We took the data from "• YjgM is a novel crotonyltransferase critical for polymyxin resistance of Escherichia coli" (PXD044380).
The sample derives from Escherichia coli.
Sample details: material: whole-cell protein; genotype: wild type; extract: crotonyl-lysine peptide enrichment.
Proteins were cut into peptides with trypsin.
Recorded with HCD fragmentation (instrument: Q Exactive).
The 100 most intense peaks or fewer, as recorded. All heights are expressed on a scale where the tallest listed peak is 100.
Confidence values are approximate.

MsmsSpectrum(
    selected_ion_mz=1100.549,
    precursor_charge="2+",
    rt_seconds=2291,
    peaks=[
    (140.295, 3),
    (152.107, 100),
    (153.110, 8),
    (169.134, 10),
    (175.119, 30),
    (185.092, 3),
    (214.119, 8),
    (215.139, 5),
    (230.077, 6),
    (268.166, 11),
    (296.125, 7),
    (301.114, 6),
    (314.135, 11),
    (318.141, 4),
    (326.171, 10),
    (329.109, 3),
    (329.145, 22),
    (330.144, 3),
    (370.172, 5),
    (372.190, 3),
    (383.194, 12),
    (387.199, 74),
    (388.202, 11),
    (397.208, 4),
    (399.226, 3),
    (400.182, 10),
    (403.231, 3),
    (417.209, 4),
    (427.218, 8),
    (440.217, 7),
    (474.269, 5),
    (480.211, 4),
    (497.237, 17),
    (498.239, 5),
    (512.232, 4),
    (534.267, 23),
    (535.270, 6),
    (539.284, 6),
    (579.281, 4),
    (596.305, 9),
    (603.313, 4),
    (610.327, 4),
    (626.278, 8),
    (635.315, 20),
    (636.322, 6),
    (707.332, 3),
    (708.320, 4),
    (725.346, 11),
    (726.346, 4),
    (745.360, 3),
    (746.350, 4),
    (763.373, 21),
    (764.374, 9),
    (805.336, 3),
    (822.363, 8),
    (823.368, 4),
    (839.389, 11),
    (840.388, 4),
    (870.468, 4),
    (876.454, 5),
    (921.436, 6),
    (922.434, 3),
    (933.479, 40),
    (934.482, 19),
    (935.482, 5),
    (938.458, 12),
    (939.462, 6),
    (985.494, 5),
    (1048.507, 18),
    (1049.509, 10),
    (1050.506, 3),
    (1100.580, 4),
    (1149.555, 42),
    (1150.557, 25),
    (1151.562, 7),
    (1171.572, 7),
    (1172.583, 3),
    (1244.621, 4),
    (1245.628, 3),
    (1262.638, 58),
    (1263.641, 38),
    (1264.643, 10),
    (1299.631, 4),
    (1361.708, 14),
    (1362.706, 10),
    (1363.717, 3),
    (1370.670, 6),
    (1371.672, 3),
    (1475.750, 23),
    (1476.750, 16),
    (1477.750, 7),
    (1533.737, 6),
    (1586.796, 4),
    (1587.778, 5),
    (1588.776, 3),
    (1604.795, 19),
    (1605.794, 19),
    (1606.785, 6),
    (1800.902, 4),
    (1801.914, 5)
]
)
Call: VNDAK[Crotonyl]ENVLTDGIQTFPDR (99%)
Modified residues: crotonylation on K5
Molecular formula: C95H150N26O34
Calculated monoisotopic mass: 2199.0808 Da
Intensity explained: 78%
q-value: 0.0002
From protein: Putative glucose-6-phosphate 1-epimerase (yeaD, P39173)
Species: Escherichia coli
Observed mass: 2199.083 Da
Peak assignments: 175.119 y1+ | 214.119 b2+ | 215.139 internal LT | 230.077 internal ND | 268.166 internal AK[Crotonyl] | 301.114 internal NDA | 326.171 internal K[Crotonyl]E | 329.145 b3+ | 370.172 y3-NH3+ | 372.190 a4+ | 383.194 internal DAK[Crotonyl] | 387.199 y3+ | 388.202 y3+ 13C | 397.208 internal AK[Crotonyl]E | 400.182 b4+ | 440.217 internal K[Crotonyl]EN | 497.237 internal NDAK[Crotonyl] | 498.239 internal NDAK[Crotonyl] 13C | 512.232 internal DAK[Crotonyl]E | 534.267 y4+ | 535.270 y4+ 13C | 539.284 internal K[Crotonyl]ENV | 579.281 b5-NH3+ | 596.305 b5+ | 635.315 y5+ | 636.322 y5+ 13C | 707.332 b6-H2O+ | 708.320 b6-NH3+ | 725.346 b6+ | 726.346 b6+ 13C | 745.360 y6-H2O+ | 746.350 y6-NH3+ | 763.373 y6+ | 764.374 y6+ 13C | 822.363 b7-NH3+ | 823.368 b7-NH3+ 13C | 839.389 b7+ | 840.388 b7+ 13C | 876.454 y7+ | 921.436 b8-NH3+ | 922.434 b8-NH3+ 13C | 933.479 y8+ | 934.482 y8+ 13C | 935.482 y8+ 13C2 | 938.458 b8+ | 939.462 b8+ 13C | 1048.507 y9+ | 1049.509 y9+ 13C | 1050.506 y9+ 13C2 | 1149.555 y10+ | 1150.557 y10+ 13C | 1151.562 y10+ 13C2 | 1244.621 y11-H2O+ | 1245.628 y11-H2O+ 13C | 1262.638 y11+ | 1263.641 y11+ 13C | 1264.643 y11+ 13C2 | 1361.708 y12+ | 1362.706 y12+ 13C | 1363.717 y12+ 13C2 | 1475.750 y13+ | 1476.750 y13+ 13C | 1477.750 y13+ 13C2 | 1586.796 y14-H2O+ | 1587.778 y14-NH3+ | 1588.776 y14-NH3+ 13C | 1604.795 y14+ | 1605.794 y14+ 13C | 1606.785 y14+ 13C2 | 1800.902 y15+ | 1801.914 y15+ 13C